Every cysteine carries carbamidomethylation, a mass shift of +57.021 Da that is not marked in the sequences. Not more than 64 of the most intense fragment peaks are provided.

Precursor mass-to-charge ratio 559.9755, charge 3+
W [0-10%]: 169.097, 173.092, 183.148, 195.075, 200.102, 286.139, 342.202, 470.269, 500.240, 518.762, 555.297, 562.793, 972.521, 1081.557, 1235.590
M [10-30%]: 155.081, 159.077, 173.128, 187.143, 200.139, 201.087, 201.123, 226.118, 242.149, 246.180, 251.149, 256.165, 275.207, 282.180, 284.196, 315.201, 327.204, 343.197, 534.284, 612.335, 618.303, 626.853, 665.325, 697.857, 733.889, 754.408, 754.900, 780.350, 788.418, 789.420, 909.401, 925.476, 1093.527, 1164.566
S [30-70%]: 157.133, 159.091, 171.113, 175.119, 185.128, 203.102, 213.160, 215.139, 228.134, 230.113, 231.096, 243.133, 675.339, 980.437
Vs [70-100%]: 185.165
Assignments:
246.18  y2 +VK
470.27  y4 +SH
972.52  y8
555.30  y9^2 +H
697.86  y12^2 +GDI
754.41  y13^2 +L
171.11  b2 +GL
284.20  b3 +L
Interpretation: GLLGDIHQNFISHVK
How sure: 0.90
Lower-ranked matches: none
Modifications: none
Chemical formula: C76H120N22O21
Mass error: +2.9 ppm
Bond coverage: 6 of 14
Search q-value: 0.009
Species: Ruegeria pomeroyi

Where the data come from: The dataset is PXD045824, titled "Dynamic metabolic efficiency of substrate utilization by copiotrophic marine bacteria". The study's record names Alteromonas macleodii and Ruegeria pomeroyi DSS-3. Conditions of this sample: strain: DSS-3; material: cells; medium: acetate. The sample was digested using trypsin. The measurements were made on Orbitrap Fusion.